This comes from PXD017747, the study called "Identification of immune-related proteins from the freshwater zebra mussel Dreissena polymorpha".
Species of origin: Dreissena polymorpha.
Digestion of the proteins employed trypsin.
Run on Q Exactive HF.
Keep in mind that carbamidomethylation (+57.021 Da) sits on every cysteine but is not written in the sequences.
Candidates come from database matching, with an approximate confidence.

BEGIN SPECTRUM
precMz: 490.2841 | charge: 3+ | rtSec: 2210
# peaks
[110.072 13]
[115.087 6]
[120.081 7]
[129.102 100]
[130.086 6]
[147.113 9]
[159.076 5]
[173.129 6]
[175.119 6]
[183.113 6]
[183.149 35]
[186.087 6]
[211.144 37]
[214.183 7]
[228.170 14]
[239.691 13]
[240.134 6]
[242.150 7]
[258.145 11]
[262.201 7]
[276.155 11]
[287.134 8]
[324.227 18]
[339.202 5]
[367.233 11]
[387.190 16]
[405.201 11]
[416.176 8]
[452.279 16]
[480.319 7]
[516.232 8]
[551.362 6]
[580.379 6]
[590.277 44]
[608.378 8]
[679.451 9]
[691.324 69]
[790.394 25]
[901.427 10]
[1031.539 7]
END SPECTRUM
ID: VKPLLQVTGQEEK
Conf.: confident
Other possibilities: none
Mods: none | Formula: C65H113N17O21 | Precursor mass error: +0.5 ppm | Backbone bonds with an ion: 8 of 12 | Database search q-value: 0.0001 | From protein: Myosin motor domain-containing protein (DPMN_026642, A0A9D4RDQ0) | Neutral mass: 1467.830 Da | Residues the ladder does not order: V1-K2, P3-L4, L5-Q6, G9-Q10
Assignments:
| m/z | ion |
|---|---|
| 129.10 | y1-18 |
| 130.09 | y1-17 |
| 147.11 | y1 |
| 159.08 | TG internal |
| 186.09 | GQ internal |
| 211.14 | b2-17 |
| 228.17 | b2 |
| 242.15 | LQ internal |
| 258.15 | y2-18 |
| 276.16 | y2 |
| 287.13 | TGQ internal |
| 324.23 | PLL internal |
| 387.19 | y3-18 |
| 405.20 | y3 |
| 416.18 | TGQE internal |
| 516.23 | y4-17 |
| 590.28 | y5 |
| 679.45 | b6 |
| 691.32 | y6 |
| 790.39 | y7 |
| 901.43 | y8-17 |
| 1031.54 | y9 |